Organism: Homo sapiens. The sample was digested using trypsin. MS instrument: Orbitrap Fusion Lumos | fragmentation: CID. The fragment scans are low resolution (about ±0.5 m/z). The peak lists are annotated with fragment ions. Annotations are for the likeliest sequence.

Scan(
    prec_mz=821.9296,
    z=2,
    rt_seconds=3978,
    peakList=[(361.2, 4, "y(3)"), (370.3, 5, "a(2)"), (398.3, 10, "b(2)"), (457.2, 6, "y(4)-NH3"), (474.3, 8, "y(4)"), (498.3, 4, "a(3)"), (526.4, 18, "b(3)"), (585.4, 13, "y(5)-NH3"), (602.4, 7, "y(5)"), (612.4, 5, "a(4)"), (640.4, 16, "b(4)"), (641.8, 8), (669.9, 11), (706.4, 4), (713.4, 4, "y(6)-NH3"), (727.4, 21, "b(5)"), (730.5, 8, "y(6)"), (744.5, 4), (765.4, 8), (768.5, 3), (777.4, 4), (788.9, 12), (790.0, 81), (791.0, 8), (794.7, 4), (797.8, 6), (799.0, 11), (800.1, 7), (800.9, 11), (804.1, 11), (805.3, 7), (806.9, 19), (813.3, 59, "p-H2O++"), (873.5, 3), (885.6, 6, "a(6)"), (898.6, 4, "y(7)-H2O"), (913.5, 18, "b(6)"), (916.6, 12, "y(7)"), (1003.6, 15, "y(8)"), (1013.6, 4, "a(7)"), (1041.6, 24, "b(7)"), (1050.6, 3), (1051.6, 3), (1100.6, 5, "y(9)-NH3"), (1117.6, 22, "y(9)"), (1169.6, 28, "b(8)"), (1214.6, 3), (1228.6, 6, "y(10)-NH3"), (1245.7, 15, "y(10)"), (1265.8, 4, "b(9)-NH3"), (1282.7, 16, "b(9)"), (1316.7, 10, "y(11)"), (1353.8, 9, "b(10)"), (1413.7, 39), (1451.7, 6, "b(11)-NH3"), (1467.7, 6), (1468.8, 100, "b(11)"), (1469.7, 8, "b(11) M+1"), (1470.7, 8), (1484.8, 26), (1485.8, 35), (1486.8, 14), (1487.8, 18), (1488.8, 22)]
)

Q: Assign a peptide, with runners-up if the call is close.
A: {"(+229.16)-PAQNSWQQLADR": "confident, 99%"}